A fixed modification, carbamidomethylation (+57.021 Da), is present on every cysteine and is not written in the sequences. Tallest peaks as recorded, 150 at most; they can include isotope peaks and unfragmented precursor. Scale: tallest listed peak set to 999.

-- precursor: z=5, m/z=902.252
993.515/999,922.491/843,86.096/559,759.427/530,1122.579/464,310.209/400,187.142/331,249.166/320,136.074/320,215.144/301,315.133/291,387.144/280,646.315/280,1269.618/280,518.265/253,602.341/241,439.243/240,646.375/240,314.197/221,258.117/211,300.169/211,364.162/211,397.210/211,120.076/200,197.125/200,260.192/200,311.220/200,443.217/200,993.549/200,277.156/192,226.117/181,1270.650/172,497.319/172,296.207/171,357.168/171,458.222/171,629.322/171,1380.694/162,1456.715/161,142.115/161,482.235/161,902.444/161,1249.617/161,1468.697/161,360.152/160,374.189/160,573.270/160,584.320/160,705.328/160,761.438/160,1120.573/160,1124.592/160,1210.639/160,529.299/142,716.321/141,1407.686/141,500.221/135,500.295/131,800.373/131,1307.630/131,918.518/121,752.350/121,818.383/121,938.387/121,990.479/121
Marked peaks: y8 (993.52), y7 (922.49), imm. L/I (86.10), y6 (759.43), y9 (1122.58), b3-H2O (310.21), a2 (187.14), imm. Y (136.07), b2 (215.14), internal-DAQ (315.13), y10 (1269.62), b2-H2O (197.13), y2 (260.19), y5-NH3 (629.32), y11-NH3 (1380.69), b14-NH3 (1456.72), b22^2+ (1210.64)
Interpretation: LTIVDTVGFGDQINKDDSYKPIVEYIDAQFEAYLQEELK, probability 60% / something unlisted, probability 40%
Observed mass: 4506.224 Da

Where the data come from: Taxon: Homo sapiens. Tryptic digest of 4 µg cell lysate injected directly on a 2 m, 100 µm i.d. monolithic silica C18 capillary column; 8 h gradient at 500 nL/min; TripleTOF 5600; UniProt search, 1% FDR. Digest: trypsin. The mass spectrometer used for acquisition was TripleTOF 5600.